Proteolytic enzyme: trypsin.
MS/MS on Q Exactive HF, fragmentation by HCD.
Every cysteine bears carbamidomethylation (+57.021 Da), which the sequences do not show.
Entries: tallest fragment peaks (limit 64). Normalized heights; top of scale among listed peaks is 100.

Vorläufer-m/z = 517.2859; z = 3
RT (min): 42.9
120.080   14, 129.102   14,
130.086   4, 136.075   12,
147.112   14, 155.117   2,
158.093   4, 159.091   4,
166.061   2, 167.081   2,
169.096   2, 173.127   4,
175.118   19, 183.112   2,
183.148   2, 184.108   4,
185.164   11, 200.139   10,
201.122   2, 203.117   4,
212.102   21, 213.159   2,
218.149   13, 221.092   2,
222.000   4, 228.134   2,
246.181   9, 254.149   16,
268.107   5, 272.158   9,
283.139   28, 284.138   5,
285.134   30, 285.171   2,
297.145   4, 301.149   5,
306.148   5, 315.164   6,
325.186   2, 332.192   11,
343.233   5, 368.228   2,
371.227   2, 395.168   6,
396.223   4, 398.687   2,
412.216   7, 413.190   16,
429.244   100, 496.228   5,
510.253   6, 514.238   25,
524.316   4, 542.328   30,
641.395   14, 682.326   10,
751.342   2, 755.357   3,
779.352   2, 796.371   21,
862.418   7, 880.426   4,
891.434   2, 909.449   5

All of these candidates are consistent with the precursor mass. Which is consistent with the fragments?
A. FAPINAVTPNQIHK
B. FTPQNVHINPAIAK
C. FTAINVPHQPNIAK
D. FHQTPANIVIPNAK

Result: D, FHQTPANIVIPNAK. For the b and y ions, the match counts are 2 for A, 2 for B, 3 for C and 14 for D.

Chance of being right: 99%
What each peak is: {"immonium F": 120.080, "y1-H2O": 129.102, "y1-NH3": 130.086, "y1": 147.112, "internal-PA": 169.096, "internal-PN-CO": 184.108, "internal-IV-CO": 185.164, "y2-H2O": 200.139, "y2-NH3": 201.122, "internal-PN": 212.102, "internal-IV": 213.159, "y2": 218.149, "internal-NI": 228.134, "internal-PAN": 283.139, "b2": 285.134, "b5-H2O²⁺": 297.145, "b5²⁺": 306.148, "y3-NH3": 315.164, "internal-IPN": 325.186, "y3": 332.192, "internal-PANI": 396.223, "b7²⁺": 398.687, "y4-NH3": 412.216, "b3": 413.190, "y4": 429.244, "b4-H2O": 496.228, "b4": 514.238, "y5": 542.328, "y6": 641.395, "b6": 682.326, "b7-NH3": 779.352, "b7": 796.371, "b8-H2O": 891.434, "b8": 909.449}